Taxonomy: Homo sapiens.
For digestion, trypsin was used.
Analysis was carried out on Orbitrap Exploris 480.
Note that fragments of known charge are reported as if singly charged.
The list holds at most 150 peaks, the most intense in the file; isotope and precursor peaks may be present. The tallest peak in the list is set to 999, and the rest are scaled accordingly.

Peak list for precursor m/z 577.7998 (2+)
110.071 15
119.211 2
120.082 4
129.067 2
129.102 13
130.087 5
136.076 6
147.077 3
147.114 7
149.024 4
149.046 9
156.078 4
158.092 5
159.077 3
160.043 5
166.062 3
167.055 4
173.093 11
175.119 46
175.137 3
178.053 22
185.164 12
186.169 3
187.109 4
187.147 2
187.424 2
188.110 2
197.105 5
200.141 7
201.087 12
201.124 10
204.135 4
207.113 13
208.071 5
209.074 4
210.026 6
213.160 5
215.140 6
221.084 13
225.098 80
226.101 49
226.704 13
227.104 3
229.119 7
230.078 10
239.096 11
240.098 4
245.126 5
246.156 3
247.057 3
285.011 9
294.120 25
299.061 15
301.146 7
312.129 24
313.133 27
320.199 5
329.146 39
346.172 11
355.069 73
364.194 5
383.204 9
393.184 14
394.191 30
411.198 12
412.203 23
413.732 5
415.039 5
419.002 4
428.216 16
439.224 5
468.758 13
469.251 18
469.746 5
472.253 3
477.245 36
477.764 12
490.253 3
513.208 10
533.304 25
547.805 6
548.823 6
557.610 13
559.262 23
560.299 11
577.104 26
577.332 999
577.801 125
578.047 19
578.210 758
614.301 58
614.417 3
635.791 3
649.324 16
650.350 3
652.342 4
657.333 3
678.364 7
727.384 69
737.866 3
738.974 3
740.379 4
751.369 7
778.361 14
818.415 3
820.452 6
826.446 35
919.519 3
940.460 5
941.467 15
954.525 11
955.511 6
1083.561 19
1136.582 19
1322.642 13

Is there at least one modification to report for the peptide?
None to report.

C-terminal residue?
Arginine, i.e. R.

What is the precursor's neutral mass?
The neutral mass is 1153.585 Da, from (m/z − 1.00728) × 2.

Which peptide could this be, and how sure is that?
AEQVLHSQSR, 99%

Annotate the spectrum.
175.119 → y1 +R
477.245 → y4 +SQS
614.301 → y5 +H
727.384 → y6 +L
364.194 → y6(2+)
826.446 → y7 +V
413.732 → y7(2+)
954.525 → y8 +Q
477.764 → y8(2+)
1083.561 → y9 +E
201.087 → b2 +AE
329.146 → b3 +Q
428.216 → b4 +V
678.364 → b6 +LH
383.204 → b7(2+) +S
158.092 → y1-NH3
245.126 → y2-NH3
468.758 → y8-H2O(2+)
469.251 → y8-NH3(2+)
173.093 → a2
301.146 → a3
577.801 → p(2+)
110.071 → Imm-H